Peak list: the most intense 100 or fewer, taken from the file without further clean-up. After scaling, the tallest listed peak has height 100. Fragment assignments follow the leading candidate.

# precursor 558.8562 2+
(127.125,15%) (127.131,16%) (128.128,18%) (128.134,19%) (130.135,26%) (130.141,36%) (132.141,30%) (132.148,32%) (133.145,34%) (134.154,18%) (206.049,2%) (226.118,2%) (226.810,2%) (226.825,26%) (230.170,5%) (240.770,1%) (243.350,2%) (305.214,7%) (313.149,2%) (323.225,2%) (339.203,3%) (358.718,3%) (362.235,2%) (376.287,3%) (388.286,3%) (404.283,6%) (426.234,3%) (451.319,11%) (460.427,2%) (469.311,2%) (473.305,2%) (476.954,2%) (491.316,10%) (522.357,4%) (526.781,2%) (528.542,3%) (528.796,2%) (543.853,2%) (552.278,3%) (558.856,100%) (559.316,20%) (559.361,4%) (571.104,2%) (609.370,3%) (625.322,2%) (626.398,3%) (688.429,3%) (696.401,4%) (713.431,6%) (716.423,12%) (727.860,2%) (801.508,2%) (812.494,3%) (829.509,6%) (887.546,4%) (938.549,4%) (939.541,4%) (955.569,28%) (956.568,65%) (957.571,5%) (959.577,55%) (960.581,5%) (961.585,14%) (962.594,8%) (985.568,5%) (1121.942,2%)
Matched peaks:
127.125	reporter
127.131	reporter
128.128	reporter
128.134	reporter
130.135	reporter
130.141	reporter
132.141	reporter
132.148	reporter
133.145	reporter
134.154	reporter
305.214	cleaved tag
376.287	a1
404.283	b1
473.305	b2-H2O
491.316	b2
558.856	prec 2+
559.361	prec 2+ isotope
609.370	y5-NH3
626.398	y5
688.429	a4
696.401	y6-NH3
713.431	y6
716.423	b4
829.509	b5
Peptide call: [TMTpro]-VSPQLLR (90%)
Mods: a TMTpro tag on the N-terminus; Molecular formula: C44[13C]7H90N12[15N]2O13; Theoretical neutral mass: 1115.6987 Da; Matched intensity: 57%; Cleavages seen: 4 of 6; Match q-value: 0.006; Precursor neutral mass: 1115.698 Da

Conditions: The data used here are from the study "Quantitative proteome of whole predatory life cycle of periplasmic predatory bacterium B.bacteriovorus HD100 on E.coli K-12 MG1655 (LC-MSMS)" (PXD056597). Sample species: Bdellovibrio bacteriovorus HD100. Sample conditions: strain: HD100 and K-12 MG1655; material: cell pellet; genotype: wild type; medium: Ca/HEPES buffer. Proteins were proteolysed with trypsin. Data acquired on Orbitrap Fusion Lumos.